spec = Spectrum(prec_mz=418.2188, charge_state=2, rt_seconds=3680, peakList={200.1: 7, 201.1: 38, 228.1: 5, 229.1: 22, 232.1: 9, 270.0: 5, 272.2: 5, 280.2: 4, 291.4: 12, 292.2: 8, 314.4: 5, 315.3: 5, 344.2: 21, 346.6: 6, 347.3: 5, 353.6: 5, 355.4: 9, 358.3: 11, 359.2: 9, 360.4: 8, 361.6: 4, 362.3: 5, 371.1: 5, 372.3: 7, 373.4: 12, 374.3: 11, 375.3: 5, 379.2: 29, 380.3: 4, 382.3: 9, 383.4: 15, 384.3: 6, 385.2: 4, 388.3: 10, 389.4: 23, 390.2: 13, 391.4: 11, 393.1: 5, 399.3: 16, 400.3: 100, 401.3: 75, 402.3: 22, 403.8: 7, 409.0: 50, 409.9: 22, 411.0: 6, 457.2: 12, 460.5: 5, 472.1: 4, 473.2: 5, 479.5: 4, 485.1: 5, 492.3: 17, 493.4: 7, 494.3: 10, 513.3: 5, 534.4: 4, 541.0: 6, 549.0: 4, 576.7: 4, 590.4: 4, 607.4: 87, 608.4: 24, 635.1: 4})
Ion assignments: 607.4 is y5; 409.0 is precursor-18^2; 201.1 is a2; 379.2 is y3; 608.4 is y5+i; 229.1 is b2; 344.2 is b3; 492.3 is y4; 457.2 is b4; 232.1 is y2; 493.4 is y4+i; 380.3 is y3+i
Candidates, best first:
  DLDLFGR (prob. 98%)
Mods: none
Formula: C37H58N10O12
Intensity explained: 36%
Observed mass: 834.423 Da
Order taken from the database: D1-L2, G6-R7

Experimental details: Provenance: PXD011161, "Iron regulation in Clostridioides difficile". Sample organism: Clostridioides difficile 050-P50-2011. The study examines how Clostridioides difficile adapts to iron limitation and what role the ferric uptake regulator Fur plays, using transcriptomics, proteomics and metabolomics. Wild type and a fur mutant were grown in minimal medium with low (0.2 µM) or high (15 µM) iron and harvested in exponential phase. Recorded for this sample: material: cells (cytoplasmic proteome); genotype: wild type; treatment: low iron; dose: 0.2 µM iron; time: exponential growth phase; medium: Clostridium difficile minimal medium (CDMM). The peptides result from digestion with trypsin. The measurements used LTQ Orbitrap Elite as the mass spectrometer and CID for fragmentation. The fragment scans are low resolution (about ±0.5 m/z).